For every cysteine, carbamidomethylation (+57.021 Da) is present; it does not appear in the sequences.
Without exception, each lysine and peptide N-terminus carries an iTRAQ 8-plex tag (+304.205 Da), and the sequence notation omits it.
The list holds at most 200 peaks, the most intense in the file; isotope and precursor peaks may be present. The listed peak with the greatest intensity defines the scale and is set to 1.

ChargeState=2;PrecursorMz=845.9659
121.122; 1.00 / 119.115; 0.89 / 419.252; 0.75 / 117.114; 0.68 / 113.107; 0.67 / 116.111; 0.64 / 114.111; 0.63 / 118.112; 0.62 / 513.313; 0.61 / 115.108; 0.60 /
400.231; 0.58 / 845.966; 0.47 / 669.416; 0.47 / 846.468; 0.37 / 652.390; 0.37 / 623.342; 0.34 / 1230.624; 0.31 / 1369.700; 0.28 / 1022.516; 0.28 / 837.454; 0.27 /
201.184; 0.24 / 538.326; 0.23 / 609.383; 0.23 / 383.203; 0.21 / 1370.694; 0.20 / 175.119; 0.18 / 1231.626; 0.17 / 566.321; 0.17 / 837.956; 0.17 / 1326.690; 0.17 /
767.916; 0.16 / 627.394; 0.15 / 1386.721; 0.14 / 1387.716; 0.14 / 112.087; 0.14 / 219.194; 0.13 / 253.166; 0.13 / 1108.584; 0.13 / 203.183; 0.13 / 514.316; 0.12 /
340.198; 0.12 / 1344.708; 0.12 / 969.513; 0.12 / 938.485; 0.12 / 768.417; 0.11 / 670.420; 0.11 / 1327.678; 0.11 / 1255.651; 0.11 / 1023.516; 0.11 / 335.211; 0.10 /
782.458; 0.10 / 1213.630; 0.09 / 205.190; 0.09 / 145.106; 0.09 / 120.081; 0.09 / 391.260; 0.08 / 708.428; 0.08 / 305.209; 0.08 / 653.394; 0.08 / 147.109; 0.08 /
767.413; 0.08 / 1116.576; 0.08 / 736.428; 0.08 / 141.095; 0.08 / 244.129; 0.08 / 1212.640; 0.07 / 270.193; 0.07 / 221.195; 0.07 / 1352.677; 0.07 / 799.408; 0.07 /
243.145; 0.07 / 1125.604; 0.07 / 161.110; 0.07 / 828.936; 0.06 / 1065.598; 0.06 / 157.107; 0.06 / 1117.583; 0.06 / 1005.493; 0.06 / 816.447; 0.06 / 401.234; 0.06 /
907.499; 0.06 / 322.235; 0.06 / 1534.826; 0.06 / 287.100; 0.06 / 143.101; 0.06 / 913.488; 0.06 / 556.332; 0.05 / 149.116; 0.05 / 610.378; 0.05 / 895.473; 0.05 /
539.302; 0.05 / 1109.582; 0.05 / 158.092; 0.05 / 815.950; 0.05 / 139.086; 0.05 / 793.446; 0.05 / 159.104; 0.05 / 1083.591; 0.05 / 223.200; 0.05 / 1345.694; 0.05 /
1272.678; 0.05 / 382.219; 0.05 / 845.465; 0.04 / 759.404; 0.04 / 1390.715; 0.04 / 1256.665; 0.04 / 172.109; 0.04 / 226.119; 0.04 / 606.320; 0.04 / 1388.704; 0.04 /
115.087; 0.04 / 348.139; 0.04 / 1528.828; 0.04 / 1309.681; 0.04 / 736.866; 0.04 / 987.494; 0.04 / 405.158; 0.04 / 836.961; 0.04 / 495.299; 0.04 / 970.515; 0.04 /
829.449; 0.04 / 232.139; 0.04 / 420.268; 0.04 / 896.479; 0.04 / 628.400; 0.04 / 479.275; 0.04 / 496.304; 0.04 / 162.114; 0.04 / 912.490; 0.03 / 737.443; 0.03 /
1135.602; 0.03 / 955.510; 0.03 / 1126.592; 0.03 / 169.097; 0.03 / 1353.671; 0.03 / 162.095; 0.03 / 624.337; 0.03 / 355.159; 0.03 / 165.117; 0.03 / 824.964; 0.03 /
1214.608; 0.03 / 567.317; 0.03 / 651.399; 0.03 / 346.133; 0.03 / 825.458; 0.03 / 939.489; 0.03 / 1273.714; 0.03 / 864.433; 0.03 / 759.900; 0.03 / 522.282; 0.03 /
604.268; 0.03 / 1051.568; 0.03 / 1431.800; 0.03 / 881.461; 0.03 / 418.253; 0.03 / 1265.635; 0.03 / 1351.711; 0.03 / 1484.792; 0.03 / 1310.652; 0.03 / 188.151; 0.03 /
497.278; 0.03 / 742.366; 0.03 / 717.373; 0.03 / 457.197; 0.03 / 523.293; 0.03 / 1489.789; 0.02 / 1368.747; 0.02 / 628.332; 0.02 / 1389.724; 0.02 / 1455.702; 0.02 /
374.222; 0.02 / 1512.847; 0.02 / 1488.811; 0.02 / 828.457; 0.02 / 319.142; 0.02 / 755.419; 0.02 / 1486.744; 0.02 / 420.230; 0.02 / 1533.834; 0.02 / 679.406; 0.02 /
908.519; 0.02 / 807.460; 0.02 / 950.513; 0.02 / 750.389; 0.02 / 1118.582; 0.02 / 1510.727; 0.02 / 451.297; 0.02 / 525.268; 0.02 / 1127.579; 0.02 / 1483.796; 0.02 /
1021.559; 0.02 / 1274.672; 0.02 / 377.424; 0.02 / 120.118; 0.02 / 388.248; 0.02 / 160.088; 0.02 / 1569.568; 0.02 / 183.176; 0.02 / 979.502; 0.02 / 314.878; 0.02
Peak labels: y1 at 175.119; y2 at 232.139; y4 at 400.231; y5 at 556.332; y6 at 669.416; y6++ at 335.211; y9 at 955.510; y11 at 1125.604; y12 at 1272.678; b1 at 419.252; b2 at 566.321; b3 at 623.342; b4 at 736.428; b5 at 793.446; b6 at 907.499; b7 at 1022.516; b8 at 1135.602; y1-H2O at 157.107; y1-NH3 at 158.092; y4-H2O at 382.219; y4-NH3 at 383.203; y5-NH3 at 539.302; y6-NH3 at 652.390; y7-NH3 at 767.413; y8-NH3 at 881.461; y9-NH3 at 938.485; y10-NH3 at 1051.568; y11-NH3 at 1108.584; y12-NH3 at 1255.651; y12-NH3++ at 628.332; b3-NH3 at 606.320; b7-NH3 at 1005.493; b9-H2O at 1273.714; b9-NH3 at 1274.672; b12-NH3++ at 750.389; a1 at 391.260; a2 at 538.326; a4 at 708.428; precursor-H2O++ at 836.961; precursor-NH3++ at 837.454; precursor++ at 845.966; internal-PA at 169.097; internal-PAG at 226.119; internal-IR at 270.193; internal-GND at 287.100; R-NH3 immonium at 112.087; tag reporter at 113.107; tag reporter at 114.111; tag reporter at 115.108; tag reporter at 116.111; tag reporter at 117.114; tag reporter at 118.112; tag reporter at 119.115; tag reporter at 120.118; tag reporter at 121.122; y4 isotope at 401.234; y6-NH3 isotope at 653.394; y6 isotope at 670.420; precursor-NH3++ isotope at 837.956; precursor++ isotope at 846.468; y9-NH3 isotope at 939.489; b7 isotope at 1023.516; y11-NH3 isotope at 1109.582; y12-NH3 isotope at 1256.665
Proposed sequence: NFGIGNDIRPAGR (confidence 99%)
Formula: C66[13C]7H119N24[15N]O21
Bonds covered: 11 of 12
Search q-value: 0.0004
Protein match: 60S ribosomal protein L7a (PHATRDRAFT_23079, B7GA10)
Location: 29-41
Neutral mass: 1689.917 Da
Residues whose order the peaks leave open: P10-A11

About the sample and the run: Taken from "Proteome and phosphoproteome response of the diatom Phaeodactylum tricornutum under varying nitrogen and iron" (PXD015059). The sample is from Phaeodactylum tricornutum. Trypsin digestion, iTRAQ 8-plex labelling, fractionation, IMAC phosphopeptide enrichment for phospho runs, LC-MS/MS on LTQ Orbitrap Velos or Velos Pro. Sample conditions: material: cells. Peptides were produced with trypsin as the protease. Acquisition instrument: LTQ Orbitrap Velos.